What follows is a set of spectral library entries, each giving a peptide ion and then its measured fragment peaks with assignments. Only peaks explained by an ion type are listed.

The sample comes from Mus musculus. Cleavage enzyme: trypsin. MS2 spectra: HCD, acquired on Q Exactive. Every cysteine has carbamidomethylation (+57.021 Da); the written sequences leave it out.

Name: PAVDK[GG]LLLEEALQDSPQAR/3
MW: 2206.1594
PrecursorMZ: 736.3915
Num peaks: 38
169.097 173 b2
175.119 145 y1
199.180 39 int(LL-28)
215.138 45 int(LE-28)
227.175 44 int(LL)
236.136 33 y4^2
241.080 37 int(EE-18)
243.133 139 int(LE)
246.156 53 y2
259.092 56 int(EE)
268.164 56 b3
330.129 113 int(EEA)
372.177 58 int(LEE)
383.193 106 b4
392.189 117 y7-18^2
401.194 41 y7^2
426.253 65 b7^2
454.244 36 y4-17
471.267 375 y4
558.299 824 y5
611.835 55 b10^2
625.334 100 b5
647.353 151 b11^2
673.325 972 y6
738.413 323 b6
783.374 37 y7-18
784.354 219 y7-17
801.385 999 y7
851.502 345 b7
914.468 517 y8
964.578 177 b8
985.511 256 y9
1093.625 64 b9
1114.540 119 y10
1222.673 52 b10
1243.586 53 y11
1293.705 129 b11
1356.660 43 y12
Match probability: 99%

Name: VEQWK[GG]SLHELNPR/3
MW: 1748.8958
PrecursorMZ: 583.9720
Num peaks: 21
159.092 231 imm W
175.119 289 y1
201.123 999 a2
229.118 523 b2
272.171 331 y2
357.177 127 b3
383.202 317 y6^2
386.214 110 y3
483.257 334 y8^2
499.296 287 y4
604.332 712 y9^2
628.340 397 y5
697.369 729 y10^2
752.399 515 y11-18^2
752.888 836 y11-17^2
761.393 215 y11^2
765.400 442 y6
816.906 101 y12-18^2
825.915 231 y12^2
965.515 705 y8
1207.647 99 y9
Match probability: 99%

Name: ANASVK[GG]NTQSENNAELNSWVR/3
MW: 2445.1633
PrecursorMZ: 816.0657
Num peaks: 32
169.061 210 b2-17
175.119 318 y1
186.087 860 b2
229.093 81 int(NN)
257.124 351 b3
274.187 170 y2
326.145 266 b4-18
327.129 120 b4-17
344.155 154 b4
357.188 139 int(K[GG]N)
415.226 75 a5
425.215 217 b5-18
429.246 71 int(SVK[GG])
443.223 47 b5
460.263 141 y3
547.301 248 y4
586.295 86 int(K[GG]NTQ)
661.342 701 y5
671.304 79 b12-17^2
685.368 139 b6
774.425 848 y6
885.450 91 y7-18
903.469 999 y7
974.506 636 y8
1088.548 326 y9
1095.529 83 y18^2
1185.564 121 y10-17
1202.590 373 y10
1314.607 81 y11-17
1331.632 97 y11
1418.665 291 y12
1761.805 76 y15
Match probability: 90%

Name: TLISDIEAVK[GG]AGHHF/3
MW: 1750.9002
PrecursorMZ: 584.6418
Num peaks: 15
187.144 999 a2
201.123 77 int(IS)
215.139 310 b2
298.139 54 int(ISD-18)
303.144 126 y2
316.150 138 int(ISD)
445.193 37 int(SDIE)
497.227 60 y4
568.263 130 y5
712.855 69 y12^2
769.392 147 y13^2
810.397 241 y6
909.464 78 y7
980.506 179 y8
1109.555 70 y9
Match probability: 99%

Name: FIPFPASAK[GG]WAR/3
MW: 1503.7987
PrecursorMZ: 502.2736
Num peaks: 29
120.081 998 imm F
141.102 149 int(PA-28)
159.091 24 imm W
169.097 149 int(PA)
175.119 97 y1
217.133 879 int(PF-28)
233.164 999 a2
238.119 12 int(PAS-18)
245.128 377 int(PF)
246.155 89 y2
256.128 56 int(PAS)
261.159 160 b2
327.166 14 int(PASA)
337.689 37 y4^2
413.217 29 int(PFPA)
416.724 30 y6^2
432.234 180 y3
491.762 103 y8-18^2
565.294 11 y9-18^2
569.304 37 int(PASAK[GG])
574.302 136 y9^2
622.829 32 y10^2
674.375 81 y4
745.410 80 y5
832.441 324 y6
903.478 222 y7
982.517 22 y8-18
1000.530 954 y8
1147.604 48 y9
Match probability: 99%

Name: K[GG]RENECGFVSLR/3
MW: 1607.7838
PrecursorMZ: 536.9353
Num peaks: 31
120.081 383 imm F
133.043 263 imm C(cam)
173.128 30 int(SL-28)
175.119 198 y1
177.102 81 int(GF-28)
201.123 183 int(SL)
205.097 25 int(GF)
271.177 48 y2-17
288.203 60 y2
365.127 28 int(CGF)
375.235 646 y3
377.186 58 b5-18^2
377.677 75 b5-17^2
386.190 164 b5^2
419.715 50 y7^2
457.203 27 b6-18^2
457.697 53 b6-17^2
466.205 85 b6^2
474.303 757 y4
494.717 55 b7^2
528.289 25 b3
614.334 27 a4
621.372 350 y5
642.330 139 b4
678.393 999 y6
743.378 116 a5
771.376 285 b5
838.422 292 y7
931.401 60 b6
988.426 100 b7
1135.498 50 b8
Match probability: 99%